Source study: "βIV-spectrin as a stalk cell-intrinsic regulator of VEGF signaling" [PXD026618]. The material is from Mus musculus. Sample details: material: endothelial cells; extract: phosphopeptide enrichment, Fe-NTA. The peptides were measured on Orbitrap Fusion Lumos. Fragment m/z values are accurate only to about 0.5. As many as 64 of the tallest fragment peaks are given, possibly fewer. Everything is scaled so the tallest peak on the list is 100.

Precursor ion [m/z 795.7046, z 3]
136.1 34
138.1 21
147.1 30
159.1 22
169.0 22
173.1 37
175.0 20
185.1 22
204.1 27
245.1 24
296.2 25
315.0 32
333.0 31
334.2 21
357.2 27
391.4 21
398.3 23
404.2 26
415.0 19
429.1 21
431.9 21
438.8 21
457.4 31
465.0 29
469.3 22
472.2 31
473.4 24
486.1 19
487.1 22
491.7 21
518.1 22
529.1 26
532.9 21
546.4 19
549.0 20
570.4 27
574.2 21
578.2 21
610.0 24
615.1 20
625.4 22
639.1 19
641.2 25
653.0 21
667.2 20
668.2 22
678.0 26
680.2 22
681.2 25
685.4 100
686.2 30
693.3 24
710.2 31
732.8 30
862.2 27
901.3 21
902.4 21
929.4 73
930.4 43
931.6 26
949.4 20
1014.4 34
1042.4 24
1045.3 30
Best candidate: RPAASSDPFLS(ph)LNSTEDLAEGK, low; RPAASSDPFLSLNS(ph)TEDLAEGK, very low; RPAASSDPFLSLNST(ph)EDLAEGK, very low
Protein: Rho GTPase-activating protein 6 (Arhgap6, O54834)
Protein positions: 837-858
Protein's organism: Mus musculus
Neutral mass: 2384.092 Da
Peak annotations (top candidate):
ion	m/z
y1	147.1
y2	204.1
y3	333.0
y4	404.2
y8^2	431.9
b6	570.4
b7-17	668.2
b7	685.4
b7 isotope	686.2
y8	862.2
b9	929.4
b9 isotope	930.4
y9	949.4
b10 or b20-98^2	1042.4